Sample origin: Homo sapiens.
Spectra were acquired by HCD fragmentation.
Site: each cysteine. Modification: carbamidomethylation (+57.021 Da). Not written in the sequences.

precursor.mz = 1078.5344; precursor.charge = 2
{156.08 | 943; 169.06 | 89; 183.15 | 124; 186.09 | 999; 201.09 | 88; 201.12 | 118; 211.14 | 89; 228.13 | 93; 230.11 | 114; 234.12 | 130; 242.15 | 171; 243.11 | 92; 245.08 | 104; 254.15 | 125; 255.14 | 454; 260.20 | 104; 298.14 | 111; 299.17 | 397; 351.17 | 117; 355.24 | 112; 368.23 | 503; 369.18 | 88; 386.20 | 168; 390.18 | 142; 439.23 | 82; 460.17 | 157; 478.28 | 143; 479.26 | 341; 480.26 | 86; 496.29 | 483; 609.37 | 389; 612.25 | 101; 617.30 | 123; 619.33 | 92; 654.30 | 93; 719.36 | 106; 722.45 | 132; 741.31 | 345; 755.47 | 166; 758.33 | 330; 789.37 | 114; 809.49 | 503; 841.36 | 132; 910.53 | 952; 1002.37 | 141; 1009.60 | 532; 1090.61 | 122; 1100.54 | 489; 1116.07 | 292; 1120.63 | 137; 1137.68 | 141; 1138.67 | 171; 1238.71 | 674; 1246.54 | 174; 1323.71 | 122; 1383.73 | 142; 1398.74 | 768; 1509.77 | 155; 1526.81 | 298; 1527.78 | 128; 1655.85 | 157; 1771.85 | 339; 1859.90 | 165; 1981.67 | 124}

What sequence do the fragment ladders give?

Taking the precursor at m/z 1078.5344 with its charge of 2+, we get a neutral mass of 2155.054 Da.

y series, reading in from the C-terminus, initial value water plus a proton (19.018):
y1 156.08: +137.06 = H
y2 255.14: +99.06 = V
y3 368.23: +113.09 = L/I
y4 496.29: +128.06 = Q
y5 609.37: +113.08 = L/I
y6 722.45: +113.08 = L/I
y7 809.49: +87.04 = S
y8 910.53: +101.04 = T
y9 1009.60: +99.07 = V
y10 1137.68: +128.08 = Q
y? 1526.81: +389.13 = a stretch of undetermined residues
y? 1655.85: +129.04 = E
Delta mass, final y ion to intact peptide (MH+): 500.21 = a stretch of undetermined residues

b ions read from the N-terminal end; the starting point is a proton (1.007):
b2 186.09: +185.08 = a mass that would fit A + N, or G + Q
b3 299.17: +113.08 = L/I
b4 386.20: +87.03 = S
b? 758.33: +372.13 = a stretch of undetermined residues
b? 1246.54: +488.21 = a stretch of undetermined residues

Across the two ladders, b 386.20 to the complement of y 1655.85: 115.02 = D
Across the two ladders, b 758.33 to the complement of y 1526.81: 128.07 = Q
Across the two ladders, b 758.33 to the complement of y 1137.68: 261.06 = a mass that would fit C(+57.02) + T, or M(+15.99) + N

That gives <gap 185.08>LSDEQ<gap 261.06>QVTSLLQLVH; these steps do not settle the rest. Mass does not tell L from I, so L stands for either.

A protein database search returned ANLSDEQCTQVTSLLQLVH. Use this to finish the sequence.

- AN: calculated 185.080, observed 185.08
- C[Carbamidomethyl]T: calculated 261.078, observed 261.06
Peptide mass: 2155.058 Da (calculated).

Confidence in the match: 99%
Fragment annotation: y1 (156.08), b2-17 (169.06), b2 (186.09), internal-LS (201.12), internal-NL (228.13), internal-TQ (230.11), internal-LQ (242.15), internal-DE (245.08), y2 (255.14), b3 (299.17), internal-LLQ (355.24), y3 (368.23), b4-17 (369.18), b4 (386.20), internal-SDEQ (460.17), y4-18 (478.28), y4-17 (479.26), y4 (496.29), y5 (609.37), b6-18 (612.25), y6 (722.45), b7-17 (741.31), b7 (758.33), y7 (809.49), y8 (910.53), b9-17 (1002.37), y9 (1009.60), y10-17 (1120.63), y10 (1137.68), y10 isotope (1138.67), y11 (1238.71), b11 (1246.54), y12 (1398.74), y13-17 (1509.77), y13 (1526.81), y14 (1655.85)